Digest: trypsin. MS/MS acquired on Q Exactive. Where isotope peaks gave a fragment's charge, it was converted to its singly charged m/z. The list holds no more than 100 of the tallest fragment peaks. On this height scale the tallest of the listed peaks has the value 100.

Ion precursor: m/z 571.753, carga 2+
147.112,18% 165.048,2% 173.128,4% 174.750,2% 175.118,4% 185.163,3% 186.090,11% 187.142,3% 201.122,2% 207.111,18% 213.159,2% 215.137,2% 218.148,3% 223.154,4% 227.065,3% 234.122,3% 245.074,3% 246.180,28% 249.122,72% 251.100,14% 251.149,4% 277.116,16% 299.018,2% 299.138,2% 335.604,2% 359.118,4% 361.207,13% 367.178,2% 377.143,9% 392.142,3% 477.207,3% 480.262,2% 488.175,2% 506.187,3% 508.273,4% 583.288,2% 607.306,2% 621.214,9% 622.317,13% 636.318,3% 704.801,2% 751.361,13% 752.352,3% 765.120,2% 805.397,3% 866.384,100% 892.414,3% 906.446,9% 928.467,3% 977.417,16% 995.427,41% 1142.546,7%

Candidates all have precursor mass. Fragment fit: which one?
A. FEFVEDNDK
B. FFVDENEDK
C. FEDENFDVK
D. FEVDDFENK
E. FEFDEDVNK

Candidate C. Matched b and y ions per candidate: 4 for A, 2 for B, 10 for C, 4 for D and 4 for E.

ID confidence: secure, 99%
Peak labels: 866.38 (y7); 249.12 (a2); 995.43 (y8); 246.18 (y2); 147.11 (y1); 277.12 (b2); 977.42 (y8-H2O); 622.32 (y5); 361.21 (y3); 751.36 (y6); 377.14 (int. NFD); 359.12 (int. DEN); 508.27 (y4); 227.07 (int. ED-H2O); 392.14 (b3); 245.07 (int. ED); 506.19 (int. DENF); 367.18 (y6-H2O^2+)